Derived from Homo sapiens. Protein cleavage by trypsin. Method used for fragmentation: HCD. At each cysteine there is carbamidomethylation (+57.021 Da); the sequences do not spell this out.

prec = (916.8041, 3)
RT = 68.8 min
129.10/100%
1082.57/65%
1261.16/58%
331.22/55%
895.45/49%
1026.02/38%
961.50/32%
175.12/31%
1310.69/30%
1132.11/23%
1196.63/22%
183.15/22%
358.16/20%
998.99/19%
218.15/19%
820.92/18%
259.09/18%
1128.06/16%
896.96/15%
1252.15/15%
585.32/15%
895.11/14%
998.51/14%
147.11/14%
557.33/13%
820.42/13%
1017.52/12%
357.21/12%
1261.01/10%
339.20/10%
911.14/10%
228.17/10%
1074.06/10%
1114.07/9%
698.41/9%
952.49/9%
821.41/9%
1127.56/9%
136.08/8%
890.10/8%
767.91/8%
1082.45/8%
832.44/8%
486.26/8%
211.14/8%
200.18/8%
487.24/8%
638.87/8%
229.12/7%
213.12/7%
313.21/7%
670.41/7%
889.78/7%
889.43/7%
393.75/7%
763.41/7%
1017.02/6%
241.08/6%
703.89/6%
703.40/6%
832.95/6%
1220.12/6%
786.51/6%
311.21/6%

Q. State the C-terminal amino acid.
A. It is arginine (R).

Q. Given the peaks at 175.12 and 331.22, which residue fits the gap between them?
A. Gap 156.10: arginine (R), residue mass 156.10.

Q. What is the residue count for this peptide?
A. Length: 22 residues.

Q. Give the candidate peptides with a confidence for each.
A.
1. KVEEVLEEEEEEYVVEKVLDRR (confidence 99%)

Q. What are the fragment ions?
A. y2 = 331.22; y1 = 175.12; int VEE = 358.16; y14^2 = 896.96; b5 = 585.32; a5 = 557.33; b3 = 357.21; b3-H2O = 339.20; b2 = 228.17; b6 = 698.41; immonium Y = 136.08; y12^2 = 767.91; y13^2 = 832.44; b4 = 486.26; b2-NH3 = 211.14; a2 = 200.18; y10^2 = 638.87; y2-H2O = 313.21; a6 = 670.41; y6^2 = 393.75

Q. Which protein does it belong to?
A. Chromobox protein homolog 1 (CBX1, P83916), residues 9 to 30.

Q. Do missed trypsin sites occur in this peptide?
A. 3; cleavage was missed after K1, K17 and R21.

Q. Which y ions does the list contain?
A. y1, y2, y6, y10, y12, y13 and y14.

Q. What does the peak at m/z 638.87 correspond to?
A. Assignment for m/z 638.87: y10^2, i.e. the last 10 residues (YVVEKVLDRR), charge 2+.